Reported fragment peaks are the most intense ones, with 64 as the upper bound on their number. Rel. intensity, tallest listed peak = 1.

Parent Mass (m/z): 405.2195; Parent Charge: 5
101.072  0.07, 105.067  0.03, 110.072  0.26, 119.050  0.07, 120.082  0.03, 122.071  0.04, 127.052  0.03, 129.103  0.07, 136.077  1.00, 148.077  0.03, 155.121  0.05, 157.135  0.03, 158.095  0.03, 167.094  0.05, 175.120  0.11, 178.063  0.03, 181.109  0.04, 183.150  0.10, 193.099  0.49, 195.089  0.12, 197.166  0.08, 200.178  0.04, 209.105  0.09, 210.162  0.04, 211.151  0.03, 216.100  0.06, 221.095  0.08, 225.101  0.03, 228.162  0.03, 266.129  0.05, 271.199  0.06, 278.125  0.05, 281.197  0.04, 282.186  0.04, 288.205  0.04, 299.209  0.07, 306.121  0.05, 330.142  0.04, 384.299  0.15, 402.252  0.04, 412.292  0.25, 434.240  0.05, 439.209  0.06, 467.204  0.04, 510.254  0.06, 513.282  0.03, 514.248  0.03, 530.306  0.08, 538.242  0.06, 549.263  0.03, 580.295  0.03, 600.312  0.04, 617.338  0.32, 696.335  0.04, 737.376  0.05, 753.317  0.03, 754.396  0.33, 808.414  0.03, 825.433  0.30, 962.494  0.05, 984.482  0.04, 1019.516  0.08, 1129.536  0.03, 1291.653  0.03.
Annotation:
101.072,imm. Q
110.072,imm. H
136.077,imm. Y
158.095,y1-NH3
167.094,GH-CO internal
175.120,y1
181.109,HA-CO internal
193.099,GY-CO internal
195.089,GH internal
200.178,a2
209.105,HA internal
210.162,b2-H2O
216.100,SQ internal
221.095,GY internal
281.197,b3-H2O
282.186,b3-NH3
288.205,y2
299.209,b3
330.142,SQN internal
384.299,a4
402.252,y3
412.292,b4
467.204,HSQN internal
510.254,y9 2+
513.282,y4-NH3
530.306,y4
600.312,y5-NH3
617.338,y5
737.376,y6-NH3
754.396,y6
808.414,y7-NH3
825.433,y7
962.494,y8
1019.516,y9
Peptide matches:
  KVAIVGYGSQGHAHSQNLR - 99%
Chemical formula: C87H140N30O26
Mass error: +2.8 ppm
Intensity explained: 78%
Residues whose order the peaks leave open: K1-A3, V5-Q10

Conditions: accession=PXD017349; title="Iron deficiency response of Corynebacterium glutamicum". The sample was obtained from Corynebacterium glutamicum ATCC 13032. Peptides were produced with trypsin as the protease. Analysis was carried out on TripleTOF 6600.